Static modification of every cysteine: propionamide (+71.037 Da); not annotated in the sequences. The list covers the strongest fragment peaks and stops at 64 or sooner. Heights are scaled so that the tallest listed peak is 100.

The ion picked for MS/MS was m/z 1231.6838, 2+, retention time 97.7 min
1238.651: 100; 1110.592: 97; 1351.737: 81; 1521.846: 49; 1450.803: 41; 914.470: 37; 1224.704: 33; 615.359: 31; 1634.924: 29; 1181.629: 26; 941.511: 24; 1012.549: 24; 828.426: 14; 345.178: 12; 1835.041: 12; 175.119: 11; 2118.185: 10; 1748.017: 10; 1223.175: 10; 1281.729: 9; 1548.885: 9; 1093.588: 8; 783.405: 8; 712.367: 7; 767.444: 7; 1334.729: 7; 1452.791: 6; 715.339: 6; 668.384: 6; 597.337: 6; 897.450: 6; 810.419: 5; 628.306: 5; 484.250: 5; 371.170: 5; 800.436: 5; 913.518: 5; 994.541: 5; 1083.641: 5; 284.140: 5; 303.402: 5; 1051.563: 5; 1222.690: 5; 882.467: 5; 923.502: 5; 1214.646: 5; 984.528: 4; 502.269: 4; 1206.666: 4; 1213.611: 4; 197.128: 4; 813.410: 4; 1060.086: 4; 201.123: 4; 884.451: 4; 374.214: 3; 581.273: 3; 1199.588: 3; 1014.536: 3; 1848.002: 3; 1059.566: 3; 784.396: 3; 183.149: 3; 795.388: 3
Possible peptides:
1) KTDPWSLLAVLGAPVPSDLQAQR (high, 99%)
Mods: none
Mass error: +8.2 ppm
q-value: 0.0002
From protein: Superkiller complex protein 2 (SKIC2, Q15477)
Position in protein: 84-106
Precursor neutral mass: 2461.353 Da
Residues the ladder does not order: K1-D3, P4-W5, P14-V15, P16-D18, A21-Q22
Fragment matches: [(175.119, "y1"), (197.128, "int PV"), (201.123, "int SL"), (284.140, "int PW"), (345.178, "b3"), (371.170, "int PWS"), (374.214, "y3"), (502.269, "y4"), (597.337, "int PWSLL"), (615.359, "y5"), (628.306, "b5"), (715.339, "b6"), (800.436, "a7"), (810.419, "b7-H2O"), (828.426, "b7"), (897.450, "y8-NH3"), (913.518, "a8"), (914.470, "y8"), (923.502, "b8-H2O"), (941.511, "b8"), (994.541, "b9-H2O"), (1012.549, "b9"), (1110.592, "y10"), (1181.629, "y11"), (1224.704, "b11"), (1238.651, "y12"), (1281.729, "b12"), (1351.737, "y13"), (1450.803, "y14"), (1521.846, "y15"), (1548.885, "b15"), (1634.924, "y16"), (1748.017, "y17"), (1835.041, "y18"), (1848.002, "b18"), (2118.185, "y20")]

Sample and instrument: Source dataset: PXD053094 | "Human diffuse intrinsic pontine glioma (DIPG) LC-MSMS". The sample was obtained from Homo sapiens. Sample conditions: material: anti-Flag immunoprecipitate from whole-cell lysate; extract: Flag affinity pull-down, SDS-PAGE gel bands. Cleavage enzyme: trypsin. MS/MS on Q Exactive HF, fragmentation by HCD.